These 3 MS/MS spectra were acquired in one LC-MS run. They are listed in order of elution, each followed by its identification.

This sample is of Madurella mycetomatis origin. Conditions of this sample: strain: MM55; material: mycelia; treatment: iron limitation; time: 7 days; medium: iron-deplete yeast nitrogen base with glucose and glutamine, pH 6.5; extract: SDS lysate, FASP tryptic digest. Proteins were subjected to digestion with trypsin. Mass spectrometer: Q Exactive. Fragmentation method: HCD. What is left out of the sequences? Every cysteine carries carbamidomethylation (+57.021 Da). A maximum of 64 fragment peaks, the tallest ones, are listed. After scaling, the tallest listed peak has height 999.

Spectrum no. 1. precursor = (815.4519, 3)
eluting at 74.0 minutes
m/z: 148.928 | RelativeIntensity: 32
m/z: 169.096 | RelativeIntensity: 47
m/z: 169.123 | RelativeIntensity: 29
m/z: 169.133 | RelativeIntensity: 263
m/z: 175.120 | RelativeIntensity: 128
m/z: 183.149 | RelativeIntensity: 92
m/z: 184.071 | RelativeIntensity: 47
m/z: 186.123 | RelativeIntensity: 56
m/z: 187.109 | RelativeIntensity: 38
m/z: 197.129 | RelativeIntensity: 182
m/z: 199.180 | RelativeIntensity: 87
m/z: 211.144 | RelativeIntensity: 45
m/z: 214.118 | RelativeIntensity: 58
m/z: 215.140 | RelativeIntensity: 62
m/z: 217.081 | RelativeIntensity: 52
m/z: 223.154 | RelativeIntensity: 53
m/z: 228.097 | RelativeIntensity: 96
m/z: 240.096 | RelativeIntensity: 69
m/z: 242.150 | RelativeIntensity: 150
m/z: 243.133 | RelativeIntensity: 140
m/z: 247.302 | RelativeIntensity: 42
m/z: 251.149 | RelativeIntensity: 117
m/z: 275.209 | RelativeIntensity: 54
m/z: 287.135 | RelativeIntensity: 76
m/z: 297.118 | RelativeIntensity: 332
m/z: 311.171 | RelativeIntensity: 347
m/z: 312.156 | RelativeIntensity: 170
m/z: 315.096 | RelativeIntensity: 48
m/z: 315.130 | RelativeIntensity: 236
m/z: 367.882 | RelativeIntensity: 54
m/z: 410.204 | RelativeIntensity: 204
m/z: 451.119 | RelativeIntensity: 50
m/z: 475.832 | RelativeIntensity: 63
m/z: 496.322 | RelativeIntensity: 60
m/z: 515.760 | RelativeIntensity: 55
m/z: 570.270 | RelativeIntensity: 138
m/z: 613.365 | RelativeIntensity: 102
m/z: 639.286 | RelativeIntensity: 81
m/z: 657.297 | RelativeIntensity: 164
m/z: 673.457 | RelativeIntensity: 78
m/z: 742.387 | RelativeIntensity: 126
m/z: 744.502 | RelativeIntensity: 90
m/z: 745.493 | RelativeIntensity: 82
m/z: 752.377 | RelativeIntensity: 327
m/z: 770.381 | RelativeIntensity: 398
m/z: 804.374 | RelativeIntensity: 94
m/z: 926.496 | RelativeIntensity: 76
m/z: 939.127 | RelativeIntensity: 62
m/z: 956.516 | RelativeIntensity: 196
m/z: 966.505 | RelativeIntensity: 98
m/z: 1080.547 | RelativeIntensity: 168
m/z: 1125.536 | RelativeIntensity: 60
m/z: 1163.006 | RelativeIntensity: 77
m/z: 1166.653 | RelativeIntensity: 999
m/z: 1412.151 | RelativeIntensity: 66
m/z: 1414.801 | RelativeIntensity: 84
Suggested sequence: HLGFDSIPVNVVPITQNPVIER, probability 0.90
Fragment annotation:
m/z: 148.928 | RelativeIntensity: 32 | annotation: ?
m/z: 169.096 | RelativeIntensity: 47 | annotation: ?
m/z: 169.123 | RelativeIntensity: 29 | annotation: ?
m/z: 169.133 | RelativeIntensity: 263 | annotation: internal PV-CO
m/z: 175.120 | RelativeIntensity: 128 | annotation: y1
m/z: 183.149 | RelativeIntensity: 92 | annotation: internal IP-CO
m/z: 184.071 | RelativeIntensity: 47 | annotation: ?
m/z: 186.123 | RelativeIntensity: 56 | annotation: internal VN-CO
m/z: 187.109 | RelativeIntensity: 38 | annotation: ?
m/z: 197.129 | RelativeIntensity: 182 | annotation: internal PV
m/z: 199.180 | RelativeIntensity: 87 | annotation: ?
m/z: 211.144 | RelativeIntensity: 45 | annotation: internal IP
m/z: 214.118 | RelativeIntensity: 58 | annotation: internal VN
m/z: 215.140 | RelativeIntensity: 62 | annotation: internal IT
m/z: 217.081 | RelativeIntensity: 52 | annotation: ?
m/z: 223.154 | RelativeIntensity: 53 | annotation: a2
m/z: 228.097 | RelativeIntensity: 96 | annotation: ?
m/z: 240.096 | RelativeIntensity: 69 | annotation: ?
m/z: 242.150 | RelativeIntensity: 150 | annotation: ?
m/z: 243.133 | RelativeIntensity: 140 | annotation: internal IE
m/z: 247.302 | RelativeIntensity: 42 | annotation: ?
m/z: 251.149 | RelativeIntensity: 117 | annotation: b2
m/z: 275.209 | RelativeIntensity: 54 | annotation: ?
m/z: 287.135 | RelativeIntensity: 76 | annotation: y2-NH3
m/z: 297.118 | RelativeIntensity: 332 | annotation: ?
m/z: 311.171 | RelativeIntensity: 347 | annotation: internal PVN
m/z: 312.156 | RelativeIntensity: 170 | annotation: ?
m/z: 315.096 | RelativeIntensity: 48 | annotation: ?
m/z: 315.130 | RelativeIntensity: 236 | annotation: ?
m/z: 367.882 | RelativeIntensity: 54 | annotation: ?
m/z: 410.204 | RelativeIntensity: 204 | annotation: ?
m/z: 451.119 | RelativeIntensity: 50 | annotation: ?
m/z: 475.832 | RelativeIntensity: 63 | annotation: ?
m/z: 496.322 | RelativeIntensity: 60 | annotation: ?
m/z: 515.760 | RelativeIntensity: 55 | annotation: ?
m/z: 570.270 | RelativeIntensity: 138 | annotation: b5
m/z: 613.365 | RelativeIntensity: 102 | annotation: y5
m/z: 639.286 | RelativeIntensity: 81 | annotation: b6-H2O
m/z: 657.297 | RelativeIntensity: 164 | annotation: b6
m/z: 673.457 | RelativeIntensity: 78 | annotation: ?
m/z: 742.387 | RelativeIntensity: 126 | annotation: a7
m/z: 744.502 | RelativeIntensity: 90 | annotation: ?
m/z: 745.493 | RelativeIntensity: 82 | annotation: ?
m/z: 752.377 | RelativeIntensity: 327 | annotation: b7-H2O
m/z: 770.381 | RelativeIntensity: 398 | annotation: b7
m/z: 804.374 | RelativeIntensity: 94 | annotation: ?
m/z: 926.496 | RelativeIntensity: 76 | annotation: ?
m/z: 939.127 | RelativeIntensity: 62 | annotation: ?
m/z: 956.516 | RelativeIntensity: 196 | annotation: y8
m/z: 966.505 | RelativeIntensity: 98 | annotation: b9
m/z: 1080.547 | RelativeIntensity: 168 | annotation: b10
m/z: 1125.536 | RelativeIntensity: 60 | annotation: ?
m/z: 1163.006 | RelativeIntensity: 77 | annotation: ?
m/z: 1166.653 | RelativeIntensity: 999 | annotation: y10
m/z: 1412.151 | RelativeIntensity: 66 | annotation: ?
m/z: 1414.801 | RelativeIntensity: 84 | annotation: ?

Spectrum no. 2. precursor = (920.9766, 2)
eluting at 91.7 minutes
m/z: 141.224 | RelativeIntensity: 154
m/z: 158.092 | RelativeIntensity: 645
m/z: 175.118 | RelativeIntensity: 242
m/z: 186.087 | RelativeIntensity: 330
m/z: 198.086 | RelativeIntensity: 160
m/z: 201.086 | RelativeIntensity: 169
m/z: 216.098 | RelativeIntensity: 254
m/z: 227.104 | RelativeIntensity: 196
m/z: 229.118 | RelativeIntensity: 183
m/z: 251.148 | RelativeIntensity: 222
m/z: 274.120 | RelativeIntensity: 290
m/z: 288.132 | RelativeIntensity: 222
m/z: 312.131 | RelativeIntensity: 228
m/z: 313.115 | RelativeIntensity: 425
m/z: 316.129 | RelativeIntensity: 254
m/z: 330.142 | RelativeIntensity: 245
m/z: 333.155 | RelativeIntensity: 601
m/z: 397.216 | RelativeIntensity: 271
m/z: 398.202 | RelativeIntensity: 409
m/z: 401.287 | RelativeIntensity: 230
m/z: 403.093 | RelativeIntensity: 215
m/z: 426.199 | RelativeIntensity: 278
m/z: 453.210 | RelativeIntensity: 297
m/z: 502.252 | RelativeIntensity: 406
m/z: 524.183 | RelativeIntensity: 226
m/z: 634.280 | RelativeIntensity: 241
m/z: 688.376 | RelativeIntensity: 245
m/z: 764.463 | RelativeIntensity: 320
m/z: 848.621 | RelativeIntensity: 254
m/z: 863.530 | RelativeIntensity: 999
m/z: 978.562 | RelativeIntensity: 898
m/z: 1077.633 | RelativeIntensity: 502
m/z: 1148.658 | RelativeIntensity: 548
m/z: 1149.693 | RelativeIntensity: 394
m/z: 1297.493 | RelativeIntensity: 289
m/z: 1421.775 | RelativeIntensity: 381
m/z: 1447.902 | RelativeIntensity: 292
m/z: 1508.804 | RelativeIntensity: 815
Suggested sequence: NAFSGSEAVDVLSYIIR, probability 0.99
Fragment annotation:
m/z: 141.224 | RelativeIntensity: 154 | annotation: ?
m/z: 158.092 | RelativeIntensity: 645 | annotation: a2
m/z: 175.118 | RelativeIntensity: 242 | annotation: y1
m/z: 186.087 | RelativeIntensity: 330 | annotation: b2
m/z: 198.086 | RelativeIntensity: 160 | annotation: ?
m/z: 201.086 | RelativeIntensity: 169 | annotation: internal EA
m/z: 216.098 | RelativeIntensity: 254 | annotation: ?
m/z: 227.104 | RelativeIntensity: 196 | annotation: ?
m/z: 229.118 | RelativeIntensity: 183 | annotation: ?
m/z: 251.148 | RelativeIntensity: 222 | annotation: ?
m/z: 274.120 | RelativeIntensity: 290 | annotation: ?
m/z: 288.132 | RelativeIntensity: 222 | annotation: ?
m/z: 312.131 | RelativeIntensity: 228 | annotation: ?
m/z: 313.115 | RelativeIntensity: 425 | annotation: ?
m/z: 316.129 | RelativeIntensity: 254 | annotation: b3-NH3
m/z: 330.142 | RelativeIntensity: 245 | annotation: ?
m/z: 333.155 | RelativeIntensity: 601 | annotation: b3
m/z: 397.216 | RelativeIntensity: 271 | annotation: ?
m/z: 398.202 | RelativeIntensity: 409 | annotation: ?
m/z: 401.287 | RelativeIntensity: 230 | annotation: y3
m/z: 403.093 | RelativeIntensity: 215 | annotation: ?
m/z: 426.199 | RelativeIntensity: 278 | annotation: ?
m/z: 453.210 | RelativeIntensity: 297 | annotation: ?
m/z: 502.252 | RelativeIntensity: 406 | annotation: ?
m/z: 524.183 | RelativeIntensity: 226 | annotation: ?
m/z: 634.280 | RelativeIntensity: 241 | annotation: ?
m/z: 688.376 | RelativeIntensity: 245 | annotation: ?
m/z: 764.463 | RelativeIntensity: 320 | annotation: y6
m/z: 848.621 | RelativeIntensity: 254 | annotation: ?
m/z: 863.530 | RelativeIntensity: 999 | annotation: y7
m/z: 978.562 | RelativeIntensity: 898 | annotation: y8
m/z: 1077.633 | RelativeIntensity: 502 | annotation: y9
m/z: 1148.658 | RelativeIntensity: 548 | annotation: y10
m/z: 1149.693 | RelativeIntensity: 394 | annotation: ?
m/z: 1297.493 | RelativeIntensity: 289 | annotation: ?
m/z: 1421.775 | RelativeIntensity: 381 | annotation: y13
m/z: 1447.902 | RelativeIntensity: 292 | annotation: ?
m/z: 1508.804 | RelativeIntensity: 815 | annotation: y14

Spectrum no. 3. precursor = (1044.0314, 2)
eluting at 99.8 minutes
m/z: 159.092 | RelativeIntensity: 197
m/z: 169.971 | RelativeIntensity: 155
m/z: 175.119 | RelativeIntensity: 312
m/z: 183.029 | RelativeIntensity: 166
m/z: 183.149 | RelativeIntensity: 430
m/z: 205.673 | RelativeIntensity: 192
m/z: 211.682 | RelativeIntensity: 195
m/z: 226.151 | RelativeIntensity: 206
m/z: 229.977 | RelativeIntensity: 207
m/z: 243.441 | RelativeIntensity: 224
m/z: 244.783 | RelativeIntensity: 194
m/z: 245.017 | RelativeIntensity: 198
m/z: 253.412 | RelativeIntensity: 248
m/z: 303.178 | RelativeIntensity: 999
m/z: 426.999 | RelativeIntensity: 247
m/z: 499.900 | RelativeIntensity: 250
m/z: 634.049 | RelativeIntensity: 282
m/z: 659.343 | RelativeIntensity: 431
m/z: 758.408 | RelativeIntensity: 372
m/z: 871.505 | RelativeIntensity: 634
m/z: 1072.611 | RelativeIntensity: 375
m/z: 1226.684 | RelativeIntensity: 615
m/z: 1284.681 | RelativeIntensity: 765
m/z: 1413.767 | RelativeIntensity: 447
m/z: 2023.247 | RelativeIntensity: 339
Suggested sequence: SDFDPLWNQILVAGLDGAR, probability 0.90
Fragment annotation:
m/z: 159.092 | RelativeIntensity: 197 | annotation: imm. W
m/z: 169.971 | RelativeIntensity: 155 | annotation: ?
m/z: 175.119 | RelativeIntensity: 312 | annotation: y1
m/z: 183.029 | RelativeIntensity: 166 | annotation: ?
m/z: 183.149 | RelativeIntensity: 430 | annotation: ?
m/z: 205.673 | RelativeIntensity: 192 | annotation: ?
m/z: 211.682 | RelativeIntensity: 195 | annotation: ?
m/z: 226.151 | RelativeIntensity: 206 | annotation: ?
m/z: 229.977 | RelativeIntensity: 207 | annotation: ?
m/z: 243.441 | RelativeIntensity: 224 | annotation: ?
m/z: 244.783 | RelativeIntensity: 194 | annotation: ?
m/z: 245.017 | RelativeIntensity: 198 | annotation: ?
m/z: 253.412 | RelativeIntensity: 248 | annotation: ?
m/z: 303.178 | RelativeIntensity: 999 | annotation: y3
m/z: 426.999 | RelativeIntensity: 247 | annotation: ?
m/z: 499.900 | RelativeIntensity: 250 | annotation: ?
m/z: 634.049 | RelativeIntensity: 282 | annotation: ?
m/z: 659.343 | RelativeIntensity: 431 | annotation: y7
m/z: 758.408 | RelativeIntensity: 372 | annotation: y8
m/z: 871.505 | RelativeIntensity: 634 | annotation: y9
m/z: 1072.611 | RelativeIntensity: 375 | annotation: ?
m/z: 1226.684 | RelativeIntensity: 615 | annotation: y12
m/z: 1284.681 | RelativeIntensity: 765 | annotation: ?
m/z: 1413.767 | RelativeIntensity: 447 | annotation: ?
m/z: 2023.247 | RelativeIntensity: 339 | annotation: ?